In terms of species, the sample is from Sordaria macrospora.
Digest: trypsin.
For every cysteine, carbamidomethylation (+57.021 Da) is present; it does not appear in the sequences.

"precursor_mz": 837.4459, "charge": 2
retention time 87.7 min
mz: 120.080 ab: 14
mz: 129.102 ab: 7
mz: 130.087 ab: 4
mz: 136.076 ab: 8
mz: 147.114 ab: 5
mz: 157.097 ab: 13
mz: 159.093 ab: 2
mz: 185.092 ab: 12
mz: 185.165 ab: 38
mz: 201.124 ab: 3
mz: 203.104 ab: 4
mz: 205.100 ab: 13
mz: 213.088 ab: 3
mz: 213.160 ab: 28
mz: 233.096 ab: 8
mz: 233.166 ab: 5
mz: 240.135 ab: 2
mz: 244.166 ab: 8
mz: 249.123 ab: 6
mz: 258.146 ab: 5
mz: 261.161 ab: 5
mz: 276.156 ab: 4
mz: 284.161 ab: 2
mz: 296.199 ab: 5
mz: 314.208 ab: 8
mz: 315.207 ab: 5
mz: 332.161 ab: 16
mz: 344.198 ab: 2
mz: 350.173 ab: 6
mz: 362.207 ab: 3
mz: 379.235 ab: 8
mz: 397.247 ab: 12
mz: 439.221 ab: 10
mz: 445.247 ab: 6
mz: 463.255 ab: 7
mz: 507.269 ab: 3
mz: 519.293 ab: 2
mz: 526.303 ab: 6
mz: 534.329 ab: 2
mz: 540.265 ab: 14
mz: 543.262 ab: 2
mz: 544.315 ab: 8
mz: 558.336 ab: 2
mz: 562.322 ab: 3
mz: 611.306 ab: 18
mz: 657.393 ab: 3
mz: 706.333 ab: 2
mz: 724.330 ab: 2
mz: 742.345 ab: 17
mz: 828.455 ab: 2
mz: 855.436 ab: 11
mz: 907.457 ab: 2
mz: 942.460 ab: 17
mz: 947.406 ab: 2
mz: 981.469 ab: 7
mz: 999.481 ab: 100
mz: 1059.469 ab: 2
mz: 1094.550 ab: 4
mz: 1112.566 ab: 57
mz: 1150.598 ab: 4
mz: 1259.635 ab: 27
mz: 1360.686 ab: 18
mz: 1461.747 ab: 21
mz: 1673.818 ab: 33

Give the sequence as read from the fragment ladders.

In neutral form, the 2+ precursor at m/z 837.4459 has a mass of 1672.877 Da.

Reading the y ions from the C-terminus, with water plus a proton (19.018) as the start:
y1 147.114: +128.096 = K
y2 276.156: +129.042 = E
y3 439.221: +163.065 = Y
y4 540.265: +101.044 = T
y5 611.306: +71.041 = A
y6 742.345: +131.039 = M
y7 855.436: +113.091 = L/I
y8 942.460: +87.024 = S
y9 999.481: +57.021 = G
y10 1112.566: +113.085 = L/I
y11 1259.635: +147.069 = F
y12 1360.686: +101.051 = T
y13 1461.747: +101.061 = T
Interval from the last y ion to the full peptide (MH+): 212.14 = a gap, perhaps L/I + V

b fragments, read from the N-terminus, starting with one proton (1.007):
b2 213.160: +212.153 = a gap, perhaps L/I + V
b3 314.208: +101.048 = T
b5 562.322: +248.114 = a gap, perhaps F + T

Together the steps give [gap 212.153]TTFLGSLMATYEK, with each open stretch written as its mass. Read L as L or I.

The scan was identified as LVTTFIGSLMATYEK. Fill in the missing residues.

LV weighs 212.152, for the gap of 212.153.
Total: 1672.875 Da calculated, 1672.877 Da from the precursor.

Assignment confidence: confident, 99%
Fragment matches: 147.114 -> y1, 276.156 -> y2, 439.221 -> y3, 540.265 -> y4, 611.306 -> y5, 742.345 -> y6, 855.436 -> y7, 942.460 -> y8, 999.481 -> y9, 1112.566 -> y10, 1259.635 -> y11, 1360.686 -> y12, 1461.747 -> y13, 213.160 -> b2, 314.208 -> b3, 562.322 -> b5, 129.102 -> y1-H2O, 130.087 -> y1-NH3, 258.146 -> y2-H2O, 724.330 -> y6-H2O, 981.469 -> y9-H2O, 1094.550 -> y10-H2O, 296.199 -> b3-H2O, 397.247 -> b4-H2O, 544.315 -> b5-H2O, 657.393 -> b6-H2O, 185.165 -> a2, 534.329 -> a5, 185.092 -> internal TT-H2O, 201.124 -> internal VT, 203.104 -> internal TT, 233.166 -> internal FI-CO, 249.123 -> internal TF, 261.161 -> internal FI, 332.161 -> internal TTF-H2O, 344.198 -> internal TFI-H2O, 350.173 -> internal TTF, 362.207 -> internal TFI, 463.255 -> internal TTFI, 120.080 -> imm F, 136.076 -> imm Y